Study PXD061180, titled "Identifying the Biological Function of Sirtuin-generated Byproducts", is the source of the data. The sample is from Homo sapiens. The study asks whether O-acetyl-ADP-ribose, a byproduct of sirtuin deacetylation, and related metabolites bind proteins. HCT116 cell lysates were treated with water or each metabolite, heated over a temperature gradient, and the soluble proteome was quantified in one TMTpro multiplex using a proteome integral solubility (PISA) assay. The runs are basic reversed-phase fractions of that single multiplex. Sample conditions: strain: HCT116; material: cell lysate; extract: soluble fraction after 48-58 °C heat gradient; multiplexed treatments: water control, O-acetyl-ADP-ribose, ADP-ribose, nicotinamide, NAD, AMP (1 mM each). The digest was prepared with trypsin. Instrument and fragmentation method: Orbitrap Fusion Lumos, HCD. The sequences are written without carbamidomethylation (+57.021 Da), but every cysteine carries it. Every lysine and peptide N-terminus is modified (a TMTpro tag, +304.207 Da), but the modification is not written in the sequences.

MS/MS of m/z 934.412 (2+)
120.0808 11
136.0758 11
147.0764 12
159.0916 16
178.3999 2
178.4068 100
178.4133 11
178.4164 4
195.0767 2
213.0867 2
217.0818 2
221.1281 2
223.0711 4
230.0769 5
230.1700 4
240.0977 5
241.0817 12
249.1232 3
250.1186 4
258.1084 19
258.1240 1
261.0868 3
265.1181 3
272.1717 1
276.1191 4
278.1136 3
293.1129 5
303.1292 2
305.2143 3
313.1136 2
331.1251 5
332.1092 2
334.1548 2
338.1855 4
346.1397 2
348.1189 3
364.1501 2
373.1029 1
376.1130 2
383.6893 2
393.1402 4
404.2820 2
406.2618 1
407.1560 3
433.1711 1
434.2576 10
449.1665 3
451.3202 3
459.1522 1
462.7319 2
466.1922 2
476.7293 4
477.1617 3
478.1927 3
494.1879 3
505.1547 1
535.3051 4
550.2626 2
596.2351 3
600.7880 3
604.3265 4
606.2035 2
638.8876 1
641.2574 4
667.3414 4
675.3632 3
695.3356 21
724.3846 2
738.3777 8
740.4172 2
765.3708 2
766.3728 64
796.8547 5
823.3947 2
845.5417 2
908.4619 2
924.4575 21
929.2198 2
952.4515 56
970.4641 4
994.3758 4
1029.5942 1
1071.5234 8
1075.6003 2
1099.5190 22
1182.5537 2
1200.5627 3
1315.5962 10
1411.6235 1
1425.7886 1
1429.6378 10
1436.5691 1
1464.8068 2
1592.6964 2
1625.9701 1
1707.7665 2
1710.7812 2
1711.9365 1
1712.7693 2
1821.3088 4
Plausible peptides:
1. ETCAWFTDNYEQ - 99%
PTMs: only the fixed ones
Molecular formula: C76[13C]7H115N17[15N]2O28S
Calculated monoisotopic mass: 1866.8055 Da
Share of listed intensity explained: 60%
From protein: GDP-L-fucose synthase (GFUS, Q13630)
Position in protein: 307-318
Measured neutral mass: 1866.809 Da
Assigned peaks: 120.0808 Imm-F, 136.0758 Imm-Y, 147.0764 y1, 159.0916 Imm-W, 217.0818 internal TD, 221.1281 internal FT-CO, 230.0769 internal DN, 249.1232 internal FT, 250.1186 internal NY-CO, 258.1084 y2-H2O, 258.1240 internal AW, 265.1181 internal YE-CO, 276.1191 y2, 278.1136 internal NY, 293.1129 internal YE, 305.2143 tag ion, 313.1136 internal TDN-H2O, 331.1251 internal TDN, 334.1548 internal WF, 346.1397 internal FTD-H2O, 364.1501 internal FTD, 393.1402 internal DNY, 406.2618 a1, 407.1560 internal NYE, 434.2576 b1, 478.1927 internal FTDN, 494.1879 internal TDNY, 535.3051 b2, 667.3414 a3, 695.3356 b3, 738.3777 a4, 766.3728 b4, 924.4575 a5, 952.4515 b5, 1071.5234 a6, 1099.5190 b6, 1182.5537 b7-H2O, 1200.5627 b7, 1315.5962 b8, 1411.6235 b9-H2O, 1429.6378 b9, 1592.6964 b10